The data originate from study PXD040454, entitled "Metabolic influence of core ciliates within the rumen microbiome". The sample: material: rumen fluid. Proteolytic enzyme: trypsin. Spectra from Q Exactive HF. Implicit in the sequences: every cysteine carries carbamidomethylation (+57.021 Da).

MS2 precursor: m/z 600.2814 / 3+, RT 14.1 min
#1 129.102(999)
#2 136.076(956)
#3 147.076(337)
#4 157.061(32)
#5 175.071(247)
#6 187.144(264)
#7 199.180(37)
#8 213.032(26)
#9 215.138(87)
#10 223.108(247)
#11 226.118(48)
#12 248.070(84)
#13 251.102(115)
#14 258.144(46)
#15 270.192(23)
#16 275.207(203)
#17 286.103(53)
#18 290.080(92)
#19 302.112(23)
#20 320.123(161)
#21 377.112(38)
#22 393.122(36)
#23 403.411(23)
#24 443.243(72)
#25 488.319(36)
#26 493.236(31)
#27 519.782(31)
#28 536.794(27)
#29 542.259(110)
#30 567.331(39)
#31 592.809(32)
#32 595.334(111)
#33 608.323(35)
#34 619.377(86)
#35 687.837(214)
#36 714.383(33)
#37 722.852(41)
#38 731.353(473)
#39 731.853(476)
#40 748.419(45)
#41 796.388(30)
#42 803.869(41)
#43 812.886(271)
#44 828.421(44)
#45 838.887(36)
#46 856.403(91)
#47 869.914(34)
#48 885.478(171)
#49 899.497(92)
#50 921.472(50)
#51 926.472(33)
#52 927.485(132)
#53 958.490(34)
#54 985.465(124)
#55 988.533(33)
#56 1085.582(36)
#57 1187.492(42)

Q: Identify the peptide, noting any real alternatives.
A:
#1 SSYSCEVTHEGSTVKK - almost certain, 99%

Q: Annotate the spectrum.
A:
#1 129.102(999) y(1)-H2O
#2 136.076(956) imm(Y)
#3 147.076(337) a(2)
#4 157.061(32) b(2)-H2O
#5 175.071(247) b(2)
#6 187.144(264) ?
#7 199.180(37) ?
#8 213.032(26) ?
#9 215.138(87) ?
#10 223.108(247) int SY-CO
#11 226.118(48) ?
#12 248.070(84) int SC
#13 251.102(115) int SY
#14 258.144(46) ?
#15 270.192(23) ?
#16 275.207(203) y(2)
#17 286.103(53) ?
#18 290.080(92) int CE
#19 302.112(23) ?
#20 320.123(161) b(3)-H2O
#21 377.112(38) int SCE
#22 393.122(36) ?
#23 403.411(23) ?
#24 443.243(72) y(8) 2+
#25 488.319(36) ?
#26 493.236(31) ?
#27 519.782(31) ?
#28 536.794(27) ?
#29 542.259(110) y(14) 3+
#30 567.331(39) ?
#31 592.809(32) ?
#32 595.334(111) ?
#33 608.323(35) ?
#34 619.377(86) y(6)
#35 687.837(214) y(12) 2+
#36 714.383(33) ?
#37 722.852(41) ?
#38 731.353(473) y(13) 2+
#39 731.853(476) y(13) 2+ iso1
#40 748.419(45) y(7)
#41 796.388(30) ?
#42 803.869(41) ?
#43 812.886(271) y(14) 2+
#44 828.421(44) ?
#45 838.887(36) ?
#46 856.403(91) y(15) 2+
#47 869.914(34) ?
#48 885.478(171) y(8)
#49 899.497(92) ?
#50 921.472(50) ?
#51 926.472(33) ?
#52 927.485(132) ?
#53 958.490(34) ?
#54 985.465(124) ?
#55 988.533(33) ?
#56 1085.582(36) ?
#57 1187.492(42) ?